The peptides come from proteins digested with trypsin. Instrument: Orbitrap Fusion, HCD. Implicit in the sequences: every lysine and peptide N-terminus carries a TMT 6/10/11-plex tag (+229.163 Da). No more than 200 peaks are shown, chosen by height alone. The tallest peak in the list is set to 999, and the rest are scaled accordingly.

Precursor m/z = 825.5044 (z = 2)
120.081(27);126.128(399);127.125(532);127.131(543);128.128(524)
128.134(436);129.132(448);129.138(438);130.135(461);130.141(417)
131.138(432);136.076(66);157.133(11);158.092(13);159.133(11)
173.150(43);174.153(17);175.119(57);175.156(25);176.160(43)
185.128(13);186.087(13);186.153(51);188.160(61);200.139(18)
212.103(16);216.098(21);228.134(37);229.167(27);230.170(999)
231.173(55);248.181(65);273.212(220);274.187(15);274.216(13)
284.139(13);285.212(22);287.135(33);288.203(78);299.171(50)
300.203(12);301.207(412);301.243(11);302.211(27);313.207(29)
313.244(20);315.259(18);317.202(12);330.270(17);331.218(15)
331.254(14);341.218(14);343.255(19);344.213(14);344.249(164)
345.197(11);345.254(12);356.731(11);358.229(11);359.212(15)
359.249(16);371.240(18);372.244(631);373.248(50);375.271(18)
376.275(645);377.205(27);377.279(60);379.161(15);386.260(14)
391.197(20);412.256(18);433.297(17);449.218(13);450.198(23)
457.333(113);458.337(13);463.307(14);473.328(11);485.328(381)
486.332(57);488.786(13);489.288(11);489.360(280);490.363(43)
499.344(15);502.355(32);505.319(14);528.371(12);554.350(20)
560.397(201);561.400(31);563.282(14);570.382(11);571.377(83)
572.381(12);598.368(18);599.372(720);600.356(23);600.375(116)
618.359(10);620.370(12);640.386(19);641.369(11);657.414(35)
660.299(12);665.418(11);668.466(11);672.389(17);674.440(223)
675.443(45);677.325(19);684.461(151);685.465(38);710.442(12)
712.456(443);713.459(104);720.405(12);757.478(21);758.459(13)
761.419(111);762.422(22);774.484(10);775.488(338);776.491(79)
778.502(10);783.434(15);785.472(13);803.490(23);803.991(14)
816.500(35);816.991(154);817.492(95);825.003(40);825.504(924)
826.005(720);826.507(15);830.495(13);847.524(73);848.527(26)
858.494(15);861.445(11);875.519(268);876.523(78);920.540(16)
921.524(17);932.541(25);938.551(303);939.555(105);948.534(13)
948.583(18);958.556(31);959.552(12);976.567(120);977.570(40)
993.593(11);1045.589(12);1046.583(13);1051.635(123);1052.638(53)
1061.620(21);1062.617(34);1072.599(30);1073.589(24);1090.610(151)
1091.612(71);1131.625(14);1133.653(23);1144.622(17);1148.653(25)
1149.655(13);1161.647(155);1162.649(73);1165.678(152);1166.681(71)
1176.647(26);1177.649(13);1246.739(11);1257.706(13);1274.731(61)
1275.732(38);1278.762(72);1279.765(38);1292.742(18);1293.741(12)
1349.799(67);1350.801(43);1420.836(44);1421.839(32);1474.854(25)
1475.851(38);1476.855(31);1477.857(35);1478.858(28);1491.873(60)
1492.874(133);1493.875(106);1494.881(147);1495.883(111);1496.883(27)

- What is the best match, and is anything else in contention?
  {"AALNLYTNALK": 0.99}

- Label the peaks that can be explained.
  - 230.170: tag ion
- 825.504: p^2+
- 599.372: b4
- 826.005: p^2+ isotope
- 376.275: y1
- 372.244: b2
- 127.131: reporter ion
- 127.125: reporter ion
- 128.128: reporter ion
- 130.135: reporter ion
- 129.132: reporter ion
- 712.456: b5
- 129.138: reporter ion
- 128.134: reporter ion
- 131.138: reporter ion
- 130.141: reporter ion
- 301.207: b1
- 126.128: reporter ion
- 485.328: b3
- 775.488: y5
- 938.551: y6
- 489.360: y2
- 875.519: b6
- 674.440: y4
- 273.212: a1
- 560.397: y3
- 344.249: a2
- 1161.647: b9
- 816.991: p-NH3^2+
- 1165.678: y8
- 684.461: a5
- 1090.610: b8
- 1051.635: y7
- 976.567: b7
- 600.375: b4 isotope
- 457.333: a3
- 939.555: y6 isotope
- 713.459: b5 isotope
- 817.492: p-NH3^2+ isotope
- 571.377: a4
- 776.491: y5 isotope
- 876.523: b6 isotope
- 847.524: a6
- 1162.649: b9 isotope
- 1278.762: y9
- 1166.681: y8 isotope
- 1091.612: b8 isotope
- 1349.799: y10
- 136.076: imm Y
- 1274.731: b10
- 377.279: y1 isotope
- 486.332: b3 isotope
- 231.173: tag ion isotope
- 1052.638: y7 isotope
- 299.171: int(ALN)
- 373.248: b2 isotope
- 675.443: y4 isotope
- 490.363: y2 isotope
- 1350.801: y10 isotope
- 977.570: b7 isotope
- 1275.732: b10 isotope
- 685.465: a5 isotope
- 1279.765: y9 isotope
- 228.134: int(LN)
- 657.414: y4-NH3
- 816.500: p-H2O^2+
- 1062.617: a8
- 287.135: int(TNA)
- 958.556: b7-H2O
- 561.400: y3 isotope
- 1072.599: b8-H2O
- 302.211: b1 isotope
- 848.527: a6 isotope
- 1148.653: y8-NH3
- 1073.589: b8-NH3
- 450.198: int(YTNA)
- 1133.653: a9
- 216.098: int(TN)
- 757.478: y5-H2O
- 391.197: int(NLY)
- 200.139: int(LN-CO)
- 412.256: int(ALNL)
- 1144.622: b9-NH3
- 921.524: y6-NH3
- 920.540: y6-H2O
- 359.249: y1-NH3
- 826.507: p^2+ 2nd isotope
- 858.494: b6-NH3
- 379.161: int(YTN)
- 341.218: int(LNL)
- 1149.655: y8-NH3 isotope
- 1257.706: b10-NH3
- 274.216: a1 isotope
- 458.337: a3 isotope
- 185.128: int(AL)
- 158.092: int(NA-CO)
- 758.459: y5-NH3
- 186.087: int(NA)
- 959.552: b7-H2O isotope
- 572.381: a4 isotope
- 345.254: a2 isotope
- 1246.739: a10
- 157.133: int(AL-CO)